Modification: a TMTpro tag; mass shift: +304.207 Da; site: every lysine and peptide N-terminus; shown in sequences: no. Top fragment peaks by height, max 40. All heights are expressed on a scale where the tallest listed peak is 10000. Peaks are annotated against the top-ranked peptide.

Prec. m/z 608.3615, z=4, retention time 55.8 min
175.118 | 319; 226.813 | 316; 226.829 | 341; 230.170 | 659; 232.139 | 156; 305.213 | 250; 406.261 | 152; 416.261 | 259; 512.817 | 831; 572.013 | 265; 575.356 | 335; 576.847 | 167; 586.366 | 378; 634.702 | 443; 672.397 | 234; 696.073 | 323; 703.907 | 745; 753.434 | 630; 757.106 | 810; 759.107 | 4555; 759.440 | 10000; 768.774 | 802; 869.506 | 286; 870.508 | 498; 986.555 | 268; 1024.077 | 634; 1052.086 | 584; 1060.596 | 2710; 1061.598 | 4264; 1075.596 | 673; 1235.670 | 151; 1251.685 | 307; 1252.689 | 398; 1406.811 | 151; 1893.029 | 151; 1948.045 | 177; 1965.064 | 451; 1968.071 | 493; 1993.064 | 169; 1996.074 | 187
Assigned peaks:
m/z 175.118: y1
m/z 232.139: y2
m/z 416.261: y4
m/z 586.366: y6
m/z 575.356: y8²⁺
m/z 1406.811: y10
m/z 703.907: y10²⁺
m/z 406.261: b1
m/z 512.817: b4²⁺
m/z 576.847: b5²⁺
m/z 572.013: b7³⁺
m/z 634.702: b9³⁺
m/z 672.397: b10³⁺
m/z 696.073: b11³⁺
m/z 305.213: tag ion
Assignment: TKADQEKMGLALGR
Probability: 90%
PTMs: only the fixed ones
Elemental formula: C87[13C]21H187N23[15N]6O30S
Theoretical neutral mass: 2429.4246 Da
Cleavages seen: 11 of 13
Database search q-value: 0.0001
Residues whose order the peaks leave open: K2-D4

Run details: The proteins underwent trypsin digestion. The instrument was Orbitrap Fusion Lumos.